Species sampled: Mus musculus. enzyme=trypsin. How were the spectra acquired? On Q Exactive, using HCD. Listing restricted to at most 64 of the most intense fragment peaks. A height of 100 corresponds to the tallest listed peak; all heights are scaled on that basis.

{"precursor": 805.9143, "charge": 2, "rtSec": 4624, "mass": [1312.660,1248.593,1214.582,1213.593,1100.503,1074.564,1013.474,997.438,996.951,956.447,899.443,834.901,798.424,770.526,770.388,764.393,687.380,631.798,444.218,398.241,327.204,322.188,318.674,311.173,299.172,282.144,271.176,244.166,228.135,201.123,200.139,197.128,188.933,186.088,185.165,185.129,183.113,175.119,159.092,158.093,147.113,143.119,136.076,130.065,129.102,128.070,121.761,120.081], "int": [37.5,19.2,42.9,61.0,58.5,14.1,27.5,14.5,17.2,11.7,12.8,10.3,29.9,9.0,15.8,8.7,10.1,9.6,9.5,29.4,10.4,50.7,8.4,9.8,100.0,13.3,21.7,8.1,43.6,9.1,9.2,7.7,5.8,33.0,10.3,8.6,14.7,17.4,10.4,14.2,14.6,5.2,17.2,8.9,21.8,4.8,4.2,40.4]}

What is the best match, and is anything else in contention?
NALVLSGGEGYIDFR
Assignment confidence: 99%
Competing matches: none

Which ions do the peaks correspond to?
175.119,y1
322.188,y2
770.388,y6
899.443,y7
956.447,y8
1013.474,y9
1100.503,y10
1213.593,y11
1312.660,y12
186.088,b2
299.172,b3
398.241,b4
282.144,b3-NH3
158.093,a2
271.176,a3
183.113,internal LS-H2O
185.129,internal AL
201.123,internal LS
120.081,imm(F)
136.076,imm(Y)

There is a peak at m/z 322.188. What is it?
m/z 322.188 is labelled y2, which refers to the last 2 residues (FR), charge 1+.

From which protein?
C-Jun-amino-terminal kinase-interacting protein 3 (Mapk8ip3, Q9ESN9), residues 1282 to 1296 (not unique: other genes encoding it, 1).

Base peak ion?
It is b3 at m/z 299.172: the first 3 residues (NAL), charge 1+.